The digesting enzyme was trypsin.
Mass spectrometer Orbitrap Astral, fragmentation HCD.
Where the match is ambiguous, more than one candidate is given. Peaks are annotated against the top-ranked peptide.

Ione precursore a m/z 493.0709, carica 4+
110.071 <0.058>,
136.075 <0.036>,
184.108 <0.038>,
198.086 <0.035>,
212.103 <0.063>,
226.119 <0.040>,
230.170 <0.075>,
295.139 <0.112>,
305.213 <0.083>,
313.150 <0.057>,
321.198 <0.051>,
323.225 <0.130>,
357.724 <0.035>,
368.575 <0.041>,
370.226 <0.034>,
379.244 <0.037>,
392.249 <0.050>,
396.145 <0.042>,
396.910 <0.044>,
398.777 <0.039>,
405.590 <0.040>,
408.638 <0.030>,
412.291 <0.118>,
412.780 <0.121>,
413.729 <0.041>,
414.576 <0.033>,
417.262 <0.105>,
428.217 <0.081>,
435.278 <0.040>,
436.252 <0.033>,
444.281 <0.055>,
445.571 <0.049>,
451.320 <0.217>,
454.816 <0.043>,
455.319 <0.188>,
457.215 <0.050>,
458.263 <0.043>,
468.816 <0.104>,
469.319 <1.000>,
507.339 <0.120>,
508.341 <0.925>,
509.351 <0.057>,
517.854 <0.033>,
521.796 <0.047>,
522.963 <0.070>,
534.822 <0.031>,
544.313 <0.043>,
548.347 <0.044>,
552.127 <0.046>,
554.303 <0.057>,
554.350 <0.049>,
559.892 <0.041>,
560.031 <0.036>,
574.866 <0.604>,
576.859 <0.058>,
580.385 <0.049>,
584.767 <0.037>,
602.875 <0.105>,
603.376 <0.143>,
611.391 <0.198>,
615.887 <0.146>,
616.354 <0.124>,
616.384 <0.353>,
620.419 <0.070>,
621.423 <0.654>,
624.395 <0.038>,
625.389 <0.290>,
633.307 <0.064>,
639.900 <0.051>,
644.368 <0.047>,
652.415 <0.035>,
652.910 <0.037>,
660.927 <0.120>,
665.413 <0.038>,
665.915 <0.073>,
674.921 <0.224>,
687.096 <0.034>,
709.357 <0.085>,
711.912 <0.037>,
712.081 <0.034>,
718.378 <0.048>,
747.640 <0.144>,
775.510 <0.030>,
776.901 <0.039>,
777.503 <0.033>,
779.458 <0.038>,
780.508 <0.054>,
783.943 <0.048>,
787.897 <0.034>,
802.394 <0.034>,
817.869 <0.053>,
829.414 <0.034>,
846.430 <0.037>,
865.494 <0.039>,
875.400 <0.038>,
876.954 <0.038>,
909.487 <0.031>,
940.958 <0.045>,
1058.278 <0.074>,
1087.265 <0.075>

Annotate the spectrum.
451.320 → y1
508.341 → y2
621.423 → y3
392.249 → b1
412.780 → b2++
469.319 → b3++
517.854 → b4++
574.866 → b5++
625.389 → b6++
674.921 → b7++
780.508 → y9-H2O++
616.384 → b6-H2O++
665.915 → b7-H2O++
184.108 → internal-PN-CO
212.103 → internal-PN
295.139 → internal-PNT-H2O
313.150 → internal-PNT
305.213 → whole tag

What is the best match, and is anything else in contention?
  [+304.2071]-SK[+304.2071]LPNTVLGK[+304.2071]: confident

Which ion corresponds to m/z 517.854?
m/z 517.854, ion b4++, the first 4 residues (SKLP), charge 2+.

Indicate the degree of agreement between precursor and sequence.
Calculation gives m/z 493.0711, hence an error of -0.4 ppm.